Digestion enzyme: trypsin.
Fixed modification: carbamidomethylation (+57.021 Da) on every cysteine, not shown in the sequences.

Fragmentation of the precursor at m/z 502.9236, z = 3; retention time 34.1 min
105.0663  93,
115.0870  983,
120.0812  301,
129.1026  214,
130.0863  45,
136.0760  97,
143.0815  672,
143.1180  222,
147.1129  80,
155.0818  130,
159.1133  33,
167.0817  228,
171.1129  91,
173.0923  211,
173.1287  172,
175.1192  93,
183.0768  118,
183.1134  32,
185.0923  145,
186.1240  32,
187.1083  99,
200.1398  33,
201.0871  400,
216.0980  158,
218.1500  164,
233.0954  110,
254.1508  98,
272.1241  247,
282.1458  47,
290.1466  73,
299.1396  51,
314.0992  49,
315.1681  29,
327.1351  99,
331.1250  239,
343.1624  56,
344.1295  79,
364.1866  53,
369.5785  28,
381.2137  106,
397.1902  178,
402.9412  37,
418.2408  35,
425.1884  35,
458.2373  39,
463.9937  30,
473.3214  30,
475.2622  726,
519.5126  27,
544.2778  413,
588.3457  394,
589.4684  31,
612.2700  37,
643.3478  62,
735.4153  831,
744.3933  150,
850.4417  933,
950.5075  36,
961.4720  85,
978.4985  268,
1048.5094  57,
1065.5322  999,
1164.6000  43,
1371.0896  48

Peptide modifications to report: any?
No modification to report.

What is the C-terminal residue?
D (aspartate).

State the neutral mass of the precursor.
1505.749 Da. Working: subtract the proton mass 1.00728 from the m/z, then multiply by 3.

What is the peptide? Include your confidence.
  AAEAVSQDFIGKRD [99%]

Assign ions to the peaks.
y2+ (290.15) | y3+ (418.24) | y4+ (475.26) | y5+ (588.35) | y6+ (735.42) | y7+ (850.44) | y8+ (978.50) | y9+ (1065.53) | y10+ (1164.60) | b2+ (143.08) | b3+ (272.12) | b4+ (343.16) | y4-NH3+ (458.24) | y8-NH3+ (961.47) | y9-NH3+ (1048.51) | a2+ (115.09) | a4+ (315.17) | AV-CO internal (143.12) | VS-CO internal (159.11) | AV internal (171.11) | AE-CO internal (173.09) | AE-H2O internal (183.08) | GK internal (186.12) | VS internal (187.11) | AE internal (201.09) | SQ internal (216.10) | SQD internal (331.13) | immonium F (120.08)